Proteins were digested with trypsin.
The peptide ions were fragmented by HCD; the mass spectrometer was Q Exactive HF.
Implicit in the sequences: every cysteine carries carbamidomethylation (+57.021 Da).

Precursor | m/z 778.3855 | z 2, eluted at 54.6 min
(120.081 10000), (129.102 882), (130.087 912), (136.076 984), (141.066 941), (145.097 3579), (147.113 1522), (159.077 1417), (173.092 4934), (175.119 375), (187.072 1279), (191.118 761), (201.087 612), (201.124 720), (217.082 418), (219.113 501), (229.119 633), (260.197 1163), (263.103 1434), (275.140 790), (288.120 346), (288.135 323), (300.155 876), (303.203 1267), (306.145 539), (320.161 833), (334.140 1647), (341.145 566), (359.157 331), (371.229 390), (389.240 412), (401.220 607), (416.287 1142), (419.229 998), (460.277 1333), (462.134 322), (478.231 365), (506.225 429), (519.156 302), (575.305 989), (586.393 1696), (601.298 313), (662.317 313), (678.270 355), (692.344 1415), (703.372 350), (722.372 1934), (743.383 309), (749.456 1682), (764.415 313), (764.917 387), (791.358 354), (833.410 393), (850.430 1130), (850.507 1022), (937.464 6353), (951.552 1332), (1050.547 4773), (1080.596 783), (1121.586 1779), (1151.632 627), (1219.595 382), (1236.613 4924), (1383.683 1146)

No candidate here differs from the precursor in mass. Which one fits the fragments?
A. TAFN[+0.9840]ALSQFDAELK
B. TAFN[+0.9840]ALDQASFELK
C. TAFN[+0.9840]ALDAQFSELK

Candidate A: TAFN[+0.9840]ALSQFDAELK. Per candidate, the matched b and y ions number 16 for A, 12 for B and 12 for C.

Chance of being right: 99%
Annotated peaks: 147.113: y1 +K | 260.197: y2 +L | 389.240: y3 +E | 460.277: y4 +A | 575.305: y5 +D | 722.372: y6 +F | 850.430: y7 +Q | 937.464: y8 +S | 1050.547: y9 +L | 1121.586: y10 +A | 1236.613: y11 +N[+0.9840] | 1383.683: y12 +F | 692.344: y12++ | 173.092: b2 +TA | 320.161: b3 +F | 506.225: b5 +N[+0.9840]A | 129.102: y1-H2O | 130.087: y1-NH3 | 371.229: y3-H2O | 833.410: y7-NH3 | 1219.595: y11-NH3 | 601.298: b6-H2O | 145.097: a2 | 478.231: a5 | 159.077: int. N[+0.9840]A-CO | 187.072: int. N[+0.9840]A | 191.118: int. AF-CO | 201.087: int. AE | 201.124: int. LS | 219.113: int. AF | 263.103: int. FN[+0.9840] | 300.155: int. N[+0.9840]AL | 334.140: int. AFN[+0.9840] | 120.081: F immonium